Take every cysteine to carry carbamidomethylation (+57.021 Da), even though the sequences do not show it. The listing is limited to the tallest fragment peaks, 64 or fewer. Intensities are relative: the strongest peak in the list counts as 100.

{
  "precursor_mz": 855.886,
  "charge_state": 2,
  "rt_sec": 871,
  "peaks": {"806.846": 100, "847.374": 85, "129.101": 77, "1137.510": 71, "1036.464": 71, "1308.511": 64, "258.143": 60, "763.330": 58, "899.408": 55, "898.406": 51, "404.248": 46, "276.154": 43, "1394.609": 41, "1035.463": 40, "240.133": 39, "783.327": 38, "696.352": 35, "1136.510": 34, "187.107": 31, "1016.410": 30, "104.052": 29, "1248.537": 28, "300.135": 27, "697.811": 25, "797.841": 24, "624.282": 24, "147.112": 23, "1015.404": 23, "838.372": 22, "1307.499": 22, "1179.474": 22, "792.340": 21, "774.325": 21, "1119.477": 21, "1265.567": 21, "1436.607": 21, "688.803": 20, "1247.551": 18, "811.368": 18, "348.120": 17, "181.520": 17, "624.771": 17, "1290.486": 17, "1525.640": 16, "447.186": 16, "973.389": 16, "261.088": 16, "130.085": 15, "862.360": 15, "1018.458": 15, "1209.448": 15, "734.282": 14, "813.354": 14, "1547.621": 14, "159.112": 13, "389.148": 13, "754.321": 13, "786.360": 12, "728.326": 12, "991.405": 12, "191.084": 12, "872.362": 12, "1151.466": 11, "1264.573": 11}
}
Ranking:
* VSMEQTHSDYEKEK [99%]
Modifications: none
Monoisotopic mass: 1709.7567 Da
Intensity explained: 53%
Bonds covered: 10 of 13
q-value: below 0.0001
From protein: Heat shock protein HSP60 (HSP60, A0A125YNH2)
Location: 375-388
Neutral mass: 1709.757 Da
Fragment matches: precursor-NH3++ 847.374, y1-H2O 129.101, y2-H2O 258.143, y7 iso1 899.408, y7 898.406, y3 404.248, y2 276.154, y8 1035.463, y5 696.352, y9 1136.510, b2 187.107, immonium M 104.052, b3-H2O 300.135, y13-NH3++ 797.841, y10-NH3++ 624.282, y1 147.112, b9 1015.404, b11 1307.499, b13-NH3++ 774.325, y9-NH3 1119.477, y11-NH3++ 688.803, y10-NH3 1247.551, y6 811.368, internal SME 348.120, b11-NH3 1290.486, b4 447.186, internal ME 261.088, y1-NH3 130.085, b7 813.354, b13-NH3 1547.621, a2 159.112, internal MEQ 389.148, y12-NH3++ 754.321, y10 1264.573

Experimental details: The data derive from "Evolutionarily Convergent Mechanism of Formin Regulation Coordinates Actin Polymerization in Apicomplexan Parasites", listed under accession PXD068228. Sample source (organism): Toxoplasma gondii ME49. The sample: strain: ME49; extract: in-gel tryptic digest. The peptides come from proteins digested with trypsin. Which instrument? Orbitrap Eclipse.